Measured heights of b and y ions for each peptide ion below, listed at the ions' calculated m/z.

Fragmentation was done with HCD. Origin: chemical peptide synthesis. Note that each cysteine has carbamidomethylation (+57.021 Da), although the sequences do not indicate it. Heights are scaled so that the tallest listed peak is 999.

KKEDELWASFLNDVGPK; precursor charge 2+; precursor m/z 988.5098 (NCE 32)
147.113	116	y(1)+
244.166	395	y(2)+
257.197	209	b(2)+
301.187	906	y(3)+
386.240	116	b(3)+
400.255	813	y(4)+
501.267	256	b(4)+
515.282	163	y(5)+
629.325	302	y(6)+
630.309	279	b(5)+
742.409	209	y(7)+
743.393	534	b(6)+
788.886	70	b(13)++
889.478	232	y(8)+
915.457	23	b(16)++
924.462	232	y(16)++
929.473	465	b(7)+
976.510	604	y(9)+
1000.510	302	b(8)+
1047.547	999	y(10)+
1087.542	116	b(9)+
1233.626	859	y(11)+
1234.610	395	b(10)+
1346.710	279	y(12)+
1347.694	186	b(11)+
1461.737	23	b(12)+
1475.753	163	y(13)+
1576.764	163	b(13)+
1590.780	163	y(14)+
1675.833	116	b(14)+
1719.822	232	y(15)+
1732.854	70	b(15)+

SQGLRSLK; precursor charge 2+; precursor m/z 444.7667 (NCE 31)
147.113	290	y(1)+
216.098	280	b(2)+
260.197	40	y(2)+
273.119	60	b(3)+
315.172	10	b(6)++
337.221	30	y(6)++
347.229	90	y(3)+
401.251	100	y(7)++
503.330	40	y(4)+
542.305	30	b(5)+
616.414	60	y(5)+
629.337	70	b(6)+
673.436	999	y(6)+
742.421	160	b(7)+
801.494	20	y(7)+

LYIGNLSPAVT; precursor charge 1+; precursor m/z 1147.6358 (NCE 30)
219.134	130	y(2)+
277.155	659	b(2)+
290.171	60	y(3)+
387.224	999	y(4)+
390.239	190	b(3)+
474.256	270	y(5)+
561.303	460	b(5)+
674.387	400	b(6)+
761.419	280	b(7)+
929.509	70	b(9)+
1028.578	80	b(10)+

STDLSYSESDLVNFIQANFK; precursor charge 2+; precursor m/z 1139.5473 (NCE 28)
147.113	80	y(1)+
189.087	40	b(2)+
294.181	150	y(2)+
304.114	450	b(3)+
408.224	290	y(3)+
417.198	200	b(4)+
479.261	430	y(4)+
504.230	260	b(5)+
607.320	729	y(5)+
667.293	160	b(6)+
720.404	370	y(6)+
754.325	90	b(7)+
867.472	310	y(7)+
883.368	110	b(8)+
887.936	40	y(15)++
970.400	20	b(9)+
981.515	999	y(8)+
1080.584	529	y(9)+
1085.427	130	b(10)+
1193.668	220	y(10)+
1198.511	130	b(11)+
1297.579	80	b(12)+
1308.695	230	y(11)+
1395.727	450	y(12)+
1524.769	180	y(13)+
1611.801	320	y(14)+
1774.865	70	y(15)+
1861.897	20	y(16)+

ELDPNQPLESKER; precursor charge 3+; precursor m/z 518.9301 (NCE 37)
175.119	130	y(1)+
243.134	40	b(2)+
260.148	90	y(4)++
304.162	90	y(2)+
324.669	20	y(5)++
381.211	30	y(6)++
429.738	260	y(7)++
432.257	60	y(3)+
519.289	360	y(4)+
550.788	50	y(9)++
599.315	120	y(10)++
648.331	330	y(5)+
656.828	20	y(11)++
761.415	180	y(6)+
858.468	999	y(7)+
986.527	110	y(8)+
1100.569	70	y(9)+

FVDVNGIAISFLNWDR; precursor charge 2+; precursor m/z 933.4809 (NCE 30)
175.119	210	y(1)+
247.144	210	b(2)+
290.146	50	y(2)+
362.171	669	b(3)+
461.239	60	b(4)+
476.225	90	y(3)+
575.282	20	b(5)+
590.268	130	y(4)+
632.304	60	b(6)+
703.352	110	y(5)+
745.388	30	b(7)+
816.425	20	b(8)+
850.421	140	y(6)+
937.453	619	y(7)+
1050.537	420	y(8)+
1121.574	999	y(9)+
1234.658	140	y(10)+
1291.679	350	y(11)+
1405.722	420	y(12)+
1504.791	50	y(13)+
1619.818	90	y(14)+

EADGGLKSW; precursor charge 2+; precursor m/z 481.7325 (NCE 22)
201.087	350	b(2)+
205.097	639	y(1)+
292.129	839	y(2)+
295.668	10	y(5)++
316.114	70	b(3)+
324.179	50	y(6)++
373.135	20	b(4)+
381.693	430	y(7)++
417.211	50	y(8)++
420.224	939	y(3)+
430.157	20	b(5)+
533.308	380	y(4)+
543.241	80	b(6)+
590.330	549	y(5)+
647.351	769	y(6)+
671.336	80	b(7)+
758.368	160	b(8)+
762.378	999	y(7)+
833.415	100	y(8)+

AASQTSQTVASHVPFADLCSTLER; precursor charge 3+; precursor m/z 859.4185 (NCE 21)
585.281	166	b(12)++
634.815	500	b(13)++
654.816	666	y(11)++
849.908	333	b(17)++
851.914	500	y(15)++
901.449	333	y(16)++
951.973	500	y(17)++
1016.002	333	y(18)++
1059.518	999	y(19)++
1110.042	833	y(20)++
1174.071	166	y(21)++
1217.587	333	y(22)++
1268.623	166	b(13)+
1308.625	666	y(11)+